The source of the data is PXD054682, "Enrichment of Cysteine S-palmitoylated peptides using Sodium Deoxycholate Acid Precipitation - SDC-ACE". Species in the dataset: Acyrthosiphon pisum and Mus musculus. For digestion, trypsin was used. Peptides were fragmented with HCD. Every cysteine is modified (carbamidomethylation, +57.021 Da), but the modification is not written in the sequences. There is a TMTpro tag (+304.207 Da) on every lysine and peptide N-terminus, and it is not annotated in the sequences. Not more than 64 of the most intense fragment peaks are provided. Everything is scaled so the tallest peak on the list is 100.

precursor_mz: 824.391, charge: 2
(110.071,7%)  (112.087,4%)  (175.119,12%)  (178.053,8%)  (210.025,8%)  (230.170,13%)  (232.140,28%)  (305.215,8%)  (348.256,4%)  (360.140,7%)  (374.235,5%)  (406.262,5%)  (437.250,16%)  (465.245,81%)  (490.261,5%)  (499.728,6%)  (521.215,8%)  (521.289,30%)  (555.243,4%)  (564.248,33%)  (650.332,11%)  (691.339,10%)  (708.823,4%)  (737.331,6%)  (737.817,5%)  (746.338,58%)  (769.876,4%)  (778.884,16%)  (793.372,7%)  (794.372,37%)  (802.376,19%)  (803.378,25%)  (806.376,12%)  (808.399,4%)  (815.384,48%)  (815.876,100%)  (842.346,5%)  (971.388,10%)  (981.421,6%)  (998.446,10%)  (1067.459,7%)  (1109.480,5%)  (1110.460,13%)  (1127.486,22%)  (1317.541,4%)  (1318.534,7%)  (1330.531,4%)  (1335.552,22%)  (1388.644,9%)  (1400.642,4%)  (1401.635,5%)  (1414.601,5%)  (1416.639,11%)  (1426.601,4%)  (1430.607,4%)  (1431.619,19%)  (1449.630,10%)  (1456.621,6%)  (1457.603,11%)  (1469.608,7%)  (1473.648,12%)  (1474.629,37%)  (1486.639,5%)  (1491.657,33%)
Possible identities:
  TDEGTYRCEGR | near certain, 99%
Elemental formula: C60[13C]7H107N19[15N]2O25S
Calculated mass: 1646.7643 Da
Share of listed intensity explained: 43%
Cleavages seen: 7 of 10
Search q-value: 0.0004
Protein: Neural cell adhesion molecule 1 (Ncam1, P13595)
Species: Mus musculus
Labelled peaks:
(110.071,7%)(unassigned)  (112.087,4%)(imm. R-NH3)  (175.119,12%)(y1)  (178.053,8%)(unassigned)  (210.025,8%)(unassigned)  (230.170,13%)(unassigned)  (232.140,28%)(y2)  (305.215,8%)(intact tag)  (348.256,4%)(unassigned)  (360.140,7%)(unassigned)  (374.235,5%)(unassigned)  (406.262,5%)(b1)  (437.250,16%)(unassigned)  (465.245,81%)(unassigned)  (490.261,5%)(unassigned)  (499.728,6%)(y8 2+)  (521.215,8%)(y4)  (521.289,30%)(b2)  (555.243,4%)(y9-H2O 2+)  (564.248,33%)(y9 2+)  (650.332,11%)(b3)  (691.339,10%)(unassigned)  (708.823,4%)(b9 2+)  (737.331,6%)(b10 2+)  (737.817,5%)(unassigned)  (746.338,58%)(unassigned)  (769.876,4%)(unassigned)  (778.884,16%)(unassigned)  (793.372,7%)(unassigned)  (794.372,37%)(unassigned)  (802.376,19%)(unassigned)  (803.378,25%)(unassigned)  (806.376,12%)(unassigned)  (808.399,4%)(b5)  (815.384,48%)(precursor-H2O 2+)  (815.876,100%)(precursor-NH3 2+)  (842.346,5%)(unassigned)  (971.388,10%)(unassigned)  (981.421,6%)(y8-NH3)  (998.446,10%)(y8)  (1067.459,7%)(unassigned)  (1109.480,5%)(y9-H2O)  (1110.460,13%)(y9-NH3)  (1127.486,22%)(y9)  (1317.541,4%)(unassigned)  (1318.534,7%)(unassigned)  (1330.531,4%)(unassigned)  (1335.552,22%)(unassigned)  (1388.644,9%)(a9)  (1400.642,4%)(unassigned)  (1401.635,5%)(unassigned)  (1414.601,5%)(unassigned)  (1416.639,11%)(b9)  (1426.601,4%)(unassigned)  (1430.607,4%)(unassigned)  (1431.619,19%)(unassigned)  (1449.630,10%)(unassigned)  (1456.621,6%)(b10-NH3)  (1457.603,11%)(unassigned)  (1469.608,7%)(unassigned)  (1473.648,12%)(b10)  (1474.629,37%)(unassigned)  (1486.639,5%)(unassigned)  (1491.657,33%)(unassigned)